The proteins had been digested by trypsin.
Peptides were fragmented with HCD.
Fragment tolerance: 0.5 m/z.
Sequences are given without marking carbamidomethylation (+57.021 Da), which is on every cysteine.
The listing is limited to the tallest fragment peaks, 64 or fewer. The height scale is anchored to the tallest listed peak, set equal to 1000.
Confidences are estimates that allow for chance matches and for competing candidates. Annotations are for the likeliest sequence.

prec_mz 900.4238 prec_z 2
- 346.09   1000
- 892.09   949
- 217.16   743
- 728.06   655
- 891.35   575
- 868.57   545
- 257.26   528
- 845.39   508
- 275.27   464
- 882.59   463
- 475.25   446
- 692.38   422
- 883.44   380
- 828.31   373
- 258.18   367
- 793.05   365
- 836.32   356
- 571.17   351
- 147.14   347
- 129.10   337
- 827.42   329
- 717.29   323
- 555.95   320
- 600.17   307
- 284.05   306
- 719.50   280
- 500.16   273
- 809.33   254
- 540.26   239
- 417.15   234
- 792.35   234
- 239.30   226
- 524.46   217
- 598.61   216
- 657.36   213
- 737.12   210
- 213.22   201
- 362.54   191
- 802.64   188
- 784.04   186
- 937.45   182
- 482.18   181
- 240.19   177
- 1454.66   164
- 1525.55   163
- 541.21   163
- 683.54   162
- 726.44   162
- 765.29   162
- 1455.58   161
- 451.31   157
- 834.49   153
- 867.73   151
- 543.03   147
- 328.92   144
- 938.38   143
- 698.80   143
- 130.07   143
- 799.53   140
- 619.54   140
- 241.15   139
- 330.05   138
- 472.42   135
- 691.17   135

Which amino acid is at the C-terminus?
Lysine [K].

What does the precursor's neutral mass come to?
1798.833 Da, the result of (m/z minus 1.00728) times 2.

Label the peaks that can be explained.
y1 +K = 147.14 | y2 +Q = 275.27 | y4 +EA = 475.25 | y6 +LE = 717.29 | y7 +Q = 845.39 | y9^2 +HQ = 555.95 | y12^2 +TAT = 692.38 | y14^2 +EA = 792.35 | b2 +SE = 217.16 | b4 +EA = 417.15 | b8 = 827.42 | b14 = 1525.55 | y1-18 = 129.10 | y2-18 = 257.26 | y12-18^2 = 683.54 | b5-18 = 500.16 | b6-18 = 571.17 | b8-18 = 809.33 | b9-18 = 937.45 | b3 or y3 = 346.09 | y13^2 or b13^2 = 728.06 | b13 or y13 = 1454.66 | precursor-18^2 = 891.35

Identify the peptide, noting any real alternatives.
SEEATATHQQLEEAQK - firm

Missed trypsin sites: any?
Missed cleavages: none.

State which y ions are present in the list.
y1, y2, y4, y6, y7, y9, y12 and y14.